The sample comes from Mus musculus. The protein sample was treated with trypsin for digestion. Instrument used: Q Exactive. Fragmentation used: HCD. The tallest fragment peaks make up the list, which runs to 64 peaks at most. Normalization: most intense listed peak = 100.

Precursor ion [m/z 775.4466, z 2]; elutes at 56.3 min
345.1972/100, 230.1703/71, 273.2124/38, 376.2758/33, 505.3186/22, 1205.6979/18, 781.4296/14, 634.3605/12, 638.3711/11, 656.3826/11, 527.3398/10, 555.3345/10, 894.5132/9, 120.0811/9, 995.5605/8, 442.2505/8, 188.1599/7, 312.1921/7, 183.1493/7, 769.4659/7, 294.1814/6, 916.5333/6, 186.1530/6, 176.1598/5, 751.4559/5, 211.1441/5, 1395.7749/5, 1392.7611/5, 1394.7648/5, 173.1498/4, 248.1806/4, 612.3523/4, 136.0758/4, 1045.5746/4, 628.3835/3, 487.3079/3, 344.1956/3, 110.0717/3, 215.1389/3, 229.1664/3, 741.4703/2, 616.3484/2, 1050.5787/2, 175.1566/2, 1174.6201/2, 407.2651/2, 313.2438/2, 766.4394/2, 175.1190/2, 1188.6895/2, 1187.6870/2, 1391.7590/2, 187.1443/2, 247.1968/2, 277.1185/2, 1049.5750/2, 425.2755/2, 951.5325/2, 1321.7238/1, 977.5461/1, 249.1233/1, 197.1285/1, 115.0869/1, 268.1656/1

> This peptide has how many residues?
A total of 9 residues.

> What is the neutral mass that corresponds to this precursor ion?
Using (m/z − 1.00728) × 2, the mass is 1548.879 Da.

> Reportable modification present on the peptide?
Yes (a TMT 6/10/11-plex tag on the N-terminus and a TMT 6/10/11-plex tag on K9).

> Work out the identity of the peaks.
376.2758 (y1 +K(tmt)), 505.3186 (y2 +E), 634.3605 (y3 +E), 781.4296 (y4 +F), 894.5132 (y5 +L), 995.5605 (y6 +T), 1205.6979 (y8 +PL), 345.1972 (b1 +(tmt)-D), 442.2505 (b2 +P), 555.3345 (b3 +L), 656.3826 (b4 +T), 769.4659 (b5 +L), 916.5333 (b6 +F), 1045.5746 (b7 +E), 1174.6201 (b8 +E), 487.3079 (y2-H2O), 616.3484 (y3-H2O), 977.5461 (y6-H2O), 1187.6870 (y8-H2O), 638.3711 (b4-H2O), 751.4559 (b5-H2O), 527.3398 (a3), 628.3835 (a4), 741.4703 (a5), 766.4394 (prec-H2O²⁺), 183.1493 (int PL-CO), 187.1443 (int LT-CO), 197.1285 (int LT-H2O), 211.1441 (int PL), 215.1389 (int LT), 249.1233 (int FE-CO), 277.1185 (int FE), 294.1814 (int PLT-H2O), 312.1921 (int PLT), 425.2755 (int PLTL), 120.0811 (immonium F), 230.1703 (intact tag), 1188.6895 (y8-H2O+i)

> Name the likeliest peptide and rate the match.
(tmt)-DPLTLFEEK(tmt)
Estimated confidence: 99%

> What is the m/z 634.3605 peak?
The ion at m/z 634.3605 is y3, corresponding to the last 3 residues (EEK), charge 1+.

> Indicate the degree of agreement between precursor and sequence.
Calculated m/z: 775.4475; error: -1.2 ppm.